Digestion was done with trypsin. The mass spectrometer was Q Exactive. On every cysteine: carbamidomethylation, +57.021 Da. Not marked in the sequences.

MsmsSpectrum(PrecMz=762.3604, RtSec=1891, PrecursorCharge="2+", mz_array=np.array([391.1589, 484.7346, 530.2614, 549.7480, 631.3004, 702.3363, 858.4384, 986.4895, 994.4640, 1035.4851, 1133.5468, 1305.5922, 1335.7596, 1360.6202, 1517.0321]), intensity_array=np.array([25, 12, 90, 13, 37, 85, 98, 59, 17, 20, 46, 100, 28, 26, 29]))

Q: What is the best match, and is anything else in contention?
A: AFGDFQK(+27.99)ATPEER
P(correct): 90%

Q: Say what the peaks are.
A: b4 = 391.1589 | y8-H2O++ = 484.7346 | y4 = 530.2614 | y5 = 631.3004 | y6 = 702.3363 | y7 = 858.4384 | y8 = 986.4895 | b9 = 994.4640 | y9 = 1133.5468 | y11 = 1305.5922

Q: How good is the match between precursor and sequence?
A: The calculated m/z is 762.3599, so the error is +0.7 ppm.